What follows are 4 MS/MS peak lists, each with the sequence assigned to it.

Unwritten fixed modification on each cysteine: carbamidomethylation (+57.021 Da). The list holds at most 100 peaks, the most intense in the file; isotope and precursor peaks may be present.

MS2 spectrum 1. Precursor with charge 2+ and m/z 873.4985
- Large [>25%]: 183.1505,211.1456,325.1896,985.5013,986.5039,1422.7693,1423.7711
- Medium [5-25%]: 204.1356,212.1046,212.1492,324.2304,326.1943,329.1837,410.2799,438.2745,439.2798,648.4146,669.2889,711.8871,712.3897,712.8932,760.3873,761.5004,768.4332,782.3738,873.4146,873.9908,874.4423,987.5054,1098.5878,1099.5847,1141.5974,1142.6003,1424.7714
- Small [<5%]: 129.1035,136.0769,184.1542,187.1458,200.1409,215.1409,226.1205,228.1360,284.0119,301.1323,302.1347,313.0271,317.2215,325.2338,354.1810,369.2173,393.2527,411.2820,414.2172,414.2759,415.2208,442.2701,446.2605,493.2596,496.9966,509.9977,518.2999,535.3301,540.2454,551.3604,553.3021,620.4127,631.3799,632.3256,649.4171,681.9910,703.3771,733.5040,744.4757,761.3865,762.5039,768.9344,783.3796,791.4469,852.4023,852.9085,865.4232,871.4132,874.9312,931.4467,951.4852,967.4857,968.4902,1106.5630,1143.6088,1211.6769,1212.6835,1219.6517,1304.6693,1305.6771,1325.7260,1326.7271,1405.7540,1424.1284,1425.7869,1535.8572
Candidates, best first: {"PIIPNLLPQGAGEEIGK": "near certain, 99%"}
Formula: C79H132N20O24
Share of listed intensity explained: 81%
Residues the ladder does not order: P1-I2, P8-Q9, G10-A11, G12-E13, G16-K17
Annotated peaks: 204.14 is y2, 317.22 is y3, 446.26 is y4, 632.33 is y6, 760.39 is y8, 985.50 is y10, 493.26 is y10^2, 1098.59 is y11, 1211.68 is y12, 1325.73 is y13, 1422.77 is y14, 711.89 is y14^2, 1535.86 is y15, 768.43 is y15^2, 211.15 is b2, 324.23 is b3, 535.33 is b5, 648.41 is b6, 761.50 is b7, 129.10 is y1-18, 871.41 is y9-17, 967.49 is y10-18, 1405.75 is y14-17, 703.38 is y14-17^2, 518.30 is b5-17, 631.38 is b6-17, 744.48 is b7-17, 183.15 is a2, 733.50 is a7, 200.14 is int. NL-28, 212.10 is int. PN, 226.12 is int. PQ, 228.14 is int. NL, 325.19 is int. IPN, 354.18 is int. PQGA, 438.27 is int. IIPN, 540.25 is int. PQGAGE, 184.15 is a2 iso1, 212.15 is b2 iso1, 325.23 is b3 iso1, 326.19 is int. IPN iso1, 439.28 is int. IIPN iso1, 649.42 is b6 iso1, 712.39 is y14^2 iso1, 712.89 is y14^2 iso2, 761.39 is y8 iso1, 762.50 is b7 iso1, 768.93 is y15^2 iso1, 968.49 is y10-18 iso1, 986.50 is y10 iso1, 987.51 is y10 iso2, 1099.58 is y11 iso1, 1212.68 is y12 iso1, 1326.73 is y13 iso1, 1423.77 is y14 iso1, 1424.77 is y14 iso2, 1425.79 is y14 iso3

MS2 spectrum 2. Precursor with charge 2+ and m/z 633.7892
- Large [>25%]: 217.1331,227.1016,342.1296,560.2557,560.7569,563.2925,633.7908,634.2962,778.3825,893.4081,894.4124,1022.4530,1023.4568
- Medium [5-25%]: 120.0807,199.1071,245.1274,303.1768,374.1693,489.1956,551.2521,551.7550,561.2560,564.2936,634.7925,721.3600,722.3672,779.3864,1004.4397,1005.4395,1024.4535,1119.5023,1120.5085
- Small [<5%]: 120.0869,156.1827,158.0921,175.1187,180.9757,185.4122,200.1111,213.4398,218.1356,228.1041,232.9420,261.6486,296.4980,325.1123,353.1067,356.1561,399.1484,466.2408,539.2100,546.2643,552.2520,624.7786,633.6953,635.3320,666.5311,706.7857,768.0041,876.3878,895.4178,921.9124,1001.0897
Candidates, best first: {"FPEDGSAPYGAR": "near certain, 99%"}
Formula: C56H79N15O19
Share of listed intensity explained: 96%
Residues the ladder does not order: S6-A7, G10-A11
Annotated peaks: 175.12 is y1, 303.18 is y3, 466.24 is y4, 563.29 is y5, 721.36 is y7, 778.38 is y8, 893.41 is y9, 1022.45 is y10, 1119.50 is y11, 560.26 is y11^2, 245.13 is b2, 374.17 is b3, 489.20 is b4, 158.09 is y1-17, 546.26 is y5-17, 876.39 is y9-17, 1004.44 is y10-18, 551.25 is y11-18^2, 356.16 is b3-18, 217.13 is a2, 624.78 is p-18^2, 633.79 is p^2, 199.11 is int. PE-28, 227.10 is int. PE, 342.13 is int. PED, 399.15 is int. PEDG, 120.08 is Imm-F, 200.11 is int. PE-28 iso1, 218.14 is a2 iso1, 228.10 is int. PE iso1, 551.76 is y11-18^2 iso1, 552.25 is y11-18^2 iso2, 560.76 is y11^2 iso1, 561.26 is y11^2 iso2, 564.29 is y5 iso1, 634.30 is p^2 iso1, 634.79 is p^2 iso2, 722.37 is y7 iso1, 779.39 is y8 iso1, 894.41 is y9 iso1, 895.42 is y9 iso2, 1005.44 is y10-18 iso1, 1023.46 is y10 iso1, 1024.45 is y10 iso2, 1120.51 is y11 iso1

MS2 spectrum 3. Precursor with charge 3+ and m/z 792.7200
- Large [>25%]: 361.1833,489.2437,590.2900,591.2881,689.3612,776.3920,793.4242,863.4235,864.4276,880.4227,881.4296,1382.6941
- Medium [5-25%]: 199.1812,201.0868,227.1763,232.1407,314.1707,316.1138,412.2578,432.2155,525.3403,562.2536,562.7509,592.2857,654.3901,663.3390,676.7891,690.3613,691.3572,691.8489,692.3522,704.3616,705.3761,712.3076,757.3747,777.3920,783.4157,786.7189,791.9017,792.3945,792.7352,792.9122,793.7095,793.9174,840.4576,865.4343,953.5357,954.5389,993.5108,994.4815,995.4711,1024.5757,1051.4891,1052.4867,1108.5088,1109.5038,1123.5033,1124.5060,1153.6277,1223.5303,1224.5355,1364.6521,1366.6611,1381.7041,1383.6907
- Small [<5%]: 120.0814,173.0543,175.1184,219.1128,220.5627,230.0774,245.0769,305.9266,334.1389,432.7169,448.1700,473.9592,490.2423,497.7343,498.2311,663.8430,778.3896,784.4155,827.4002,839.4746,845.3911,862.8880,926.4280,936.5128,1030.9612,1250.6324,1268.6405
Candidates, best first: {"ILANLEQ[+0.9840]GLAEDGGMSSVTQEGR": "near certain, 99%"}
Formula: C97H162N28O39S
Share of listed intensity explained: 67%
Residues the ladder does not order: A3-N4
Annotated peaks: 175.12 is y1, 232.14 is y2, 361.18 is y3, 489.24 is y4, 590.29 is y5, 689.36 is y6, 776.39 is y7, 863.42 is y8, 432.22 is y8^2, 994.48 is y9, 497.73 is y9^2, 1051.49 is y10, 1108.51 is y11, 1223.53 is y12, 676.79 is y13^2, 712.31 is y14^2, 227.18 is b2, 412.26 is b4, 525.34 is b5, 654.39 is b6, 783.42 is b7, 840.46 is b8, 953.54 is b9, 1024.58 is b10, 1153.63 is b11, 1268.64 is b12, 1382.69 is b14, 1030.96 is y20-18^2, 1123.50 is y22-17^2, 936.51 is b9-17, 1250.63 is b12-18, 1364.65 is b14-18, 199.18 is a2, 786.72 is p-18^3, 173.05 is int. DG, 201.09 is int. AE, 230.08 is int. DGG, 245.08 is int. ED, 314.17 is int. LAE, 316.11 is int. EQ[+0.9840]G, 432.72 is y8^2 iso1, 490.24 is y4 iso1, 498.23 is y9^2 iso1, 591.29 is y5 iso1, 690.36 is y6 iso1, 777.39 is y7 iso1, 778.39 is y7 iso2, 784.42 is b7 iso1, 864.43 is y8 iso1, 865.43 is y8 iso2, 954.54 is b9 iso1, 1052.49 is y10 iso1, 1109.50 is y11 iso1, 1224.54 is y12 iso1, 1383.69 is b14 iso1

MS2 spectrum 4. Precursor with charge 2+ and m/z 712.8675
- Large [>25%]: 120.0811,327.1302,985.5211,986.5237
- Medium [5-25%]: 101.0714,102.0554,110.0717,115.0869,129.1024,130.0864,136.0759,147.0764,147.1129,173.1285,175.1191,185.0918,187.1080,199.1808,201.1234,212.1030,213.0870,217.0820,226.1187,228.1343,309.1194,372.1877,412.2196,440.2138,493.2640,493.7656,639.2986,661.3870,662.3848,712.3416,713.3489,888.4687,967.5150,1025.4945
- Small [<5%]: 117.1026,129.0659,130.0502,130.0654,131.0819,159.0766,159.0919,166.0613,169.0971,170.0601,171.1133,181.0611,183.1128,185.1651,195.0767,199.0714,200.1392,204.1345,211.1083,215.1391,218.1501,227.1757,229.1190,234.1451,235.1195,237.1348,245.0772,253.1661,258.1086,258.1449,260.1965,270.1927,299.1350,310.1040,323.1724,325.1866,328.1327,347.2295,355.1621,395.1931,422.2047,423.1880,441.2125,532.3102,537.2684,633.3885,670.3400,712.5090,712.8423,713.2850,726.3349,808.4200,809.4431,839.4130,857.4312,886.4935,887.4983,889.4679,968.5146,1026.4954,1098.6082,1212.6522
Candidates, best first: {"N[+0.9840]PNLPPETVDSLK": "very likely, 90%", "NPN[+0.9840]LPPETVDSLK": "long shot, 5%"}
Formula: C62H101N15O23
Share of listed intensity explained: 57%
Residues the ladder does not order: N1-P2, P6-D10
Annotated peaks (top candidate): 147.11 is y1, 260.20 is y2, 347.23 is y3, 888.47 is y8, 985.52 is y9, 493.26 is y9^2, 1098.61 is y10, 1212.65 is y11, 213.09 is b2, 327.13 is b3, 440.21 is b4, 537.27 is b5, 129.10 is y1-18, 130.09 is y1-17, 967.52 is y9-18, 195.08 is b2-18, 309.12 is b3-18, 310.10 is b3-17, 422.20 is b4-18, 423.19 is b4-17, 185.09 is a2, 299.14 is a3, 412.22 is a4, 173.13 is int. TV-28, 183.11 is int. TV-18, 200.14 is int. NL-28, 201.12 is int. TV, 212.10 is int. PN, 228.13 is int. NL, 325.19 is int. PNL, 639.30 is int. PPETVD, 102.06 is Imm-E, 328.13 is b3 iso1, 493.77 is y9^2 iso1, 889.47 is y8 iso1, 968.51 is y9-18 iso1, 986.52 is y9 iso1

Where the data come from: The sample material stems from Homo sapiens. Proteins were proteolysed with trypsin. The spectra were recorded with HCD fragmentation.